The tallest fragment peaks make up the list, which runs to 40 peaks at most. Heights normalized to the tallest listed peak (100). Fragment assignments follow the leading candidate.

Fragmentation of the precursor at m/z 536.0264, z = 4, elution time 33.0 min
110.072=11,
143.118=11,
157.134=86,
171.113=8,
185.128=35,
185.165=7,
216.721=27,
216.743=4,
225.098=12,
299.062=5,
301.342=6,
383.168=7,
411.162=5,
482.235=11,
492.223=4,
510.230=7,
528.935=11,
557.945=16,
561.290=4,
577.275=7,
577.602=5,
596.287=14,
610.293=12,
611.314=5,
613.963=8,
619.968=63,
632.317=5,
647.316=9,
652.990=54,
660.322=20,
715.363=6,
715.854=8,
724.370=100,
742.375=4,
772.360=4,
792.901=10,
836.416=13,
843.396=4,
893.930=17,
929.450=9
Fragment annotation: 724.370 y12^2+ | 792.901 y13^2+ +H | 528.935 y13^3+ | 836.416 y14^2+ +S | 557.945 y14^3+ | 893.930 y15^2+ +D | 596.287 y15^3+ | 929.450 y16^2+ +A | 619.968 y16^3+ | 652.990 y17^3+ +V | 185.128 b2 +AL | 632.317 y5-NH3 | 715.363 y12-H2O^2+ | 715.854 y12-NH3^2+ | 157.134 a2 | 143.118 VA-CO internal | 171.113 VA internal | 225.098 SH internal | 411.162 ADSH internal | 110.072 immonium H
Top candidate: ALVADSHPESERISMRQSK (0.90)
Mass error: +3.3 ppm
Explained intensity: 75%
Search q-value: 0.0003
Source protein: Spectrin beta chain, non-erythrocytic 1 (Sptbn1, Q62261)
Protein positions: 1657-1675
Stretches of unproven order: A1-L2, P8-K19

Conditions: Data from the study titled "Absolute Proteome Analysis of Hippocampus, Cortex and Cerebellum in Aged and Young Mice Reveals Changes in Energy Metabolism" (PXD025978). Sample origin: Mus musculus. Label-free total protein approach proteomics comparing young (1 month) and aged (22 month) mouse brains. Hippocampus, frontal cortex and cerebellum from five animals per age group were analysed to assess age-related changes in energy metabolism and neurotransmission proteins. Experimental condition: strain: C57BL/10J; extract: SDS lysate, MED FASP LysC and trypsin digest. Peptides were generated by digestion with trypsin. Fragmentation by HCD; spectra measured on Q Exactive HF.